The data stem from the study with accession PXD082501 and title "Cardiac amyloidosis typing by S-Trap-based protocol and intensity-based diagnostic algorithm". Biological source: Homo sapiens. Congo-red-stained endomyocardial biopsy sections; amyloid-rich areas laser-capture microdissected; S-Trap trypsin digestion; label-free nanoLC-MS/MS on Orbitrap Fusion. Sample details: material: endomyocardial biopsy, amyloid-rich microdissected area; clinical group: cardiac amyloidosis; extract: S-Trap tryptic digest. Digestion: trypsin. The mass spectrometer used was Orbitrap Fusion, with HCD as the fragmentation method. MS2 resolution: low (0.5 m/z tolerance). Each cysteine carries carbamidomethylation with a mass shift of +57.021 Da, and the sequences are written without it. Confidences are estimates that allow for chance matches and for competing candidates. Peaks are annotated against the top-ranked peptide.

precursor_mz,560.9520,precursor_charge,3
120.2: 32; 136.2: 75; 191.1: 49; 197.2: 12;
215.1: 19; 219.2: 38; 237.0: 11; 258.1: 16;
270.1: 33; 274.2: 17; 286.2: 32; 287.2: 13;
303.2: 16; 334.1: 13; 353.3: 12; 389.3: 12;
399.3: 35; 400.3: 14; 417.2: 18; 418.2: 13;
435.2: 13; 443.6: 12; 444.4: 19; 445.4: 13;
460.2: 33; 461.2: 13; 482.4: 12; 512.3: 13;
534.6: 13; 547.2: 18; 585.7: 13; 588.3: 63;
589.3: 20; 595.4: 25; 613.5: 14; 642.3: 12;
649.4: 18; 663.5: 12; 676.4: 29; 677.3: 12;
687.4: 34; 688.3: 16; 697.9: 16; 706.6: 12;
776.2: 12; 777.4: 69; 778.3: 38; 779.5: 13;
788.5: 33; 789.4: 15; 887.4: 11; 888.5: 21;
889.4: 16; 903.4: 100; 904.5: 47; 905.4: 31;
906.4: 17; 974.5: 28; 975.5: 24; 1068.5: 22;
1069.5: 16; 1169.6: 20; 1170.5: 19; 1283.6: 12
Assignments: 303.2: y2 +RK | 418.2: y3 +D | 547.2: y4 +E | 274.2: y4 2+ | 676.4: y5 +E | 777.4: y6 +T | 389.3: y6 2+ | 1068.5: y8 +YQ | 1169.6: y9 +T | 585.7: y9 2+ | 706.6: y11 2+ +EL | 270.1: b2 +(+27.99)-IK | 399.3: b3 +E | 512.3: b4 +L | 613.5: b5 +T | 888.5: y7-NH3 | 595.4: b5-H2O | 136.2: imm(Y) | 677.3: y5 iso1 | 778.3: y6 iso1 | 1069.5: y8 iso1 | 1170.5: y9 iso1
Sequence: (+27.99)-IKELTYQTEEDRK (0.85)
PTMs: formylation on the N-terminus
Molecular formula: C72H117N19O27
Backbone bonds with an ion: 9 of 12
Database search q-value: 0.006
Taxon: Homo sapiens
Observed mass: 1679.834 Da
Order taken from the database: I1-K2, Y6-Q7, R12-K13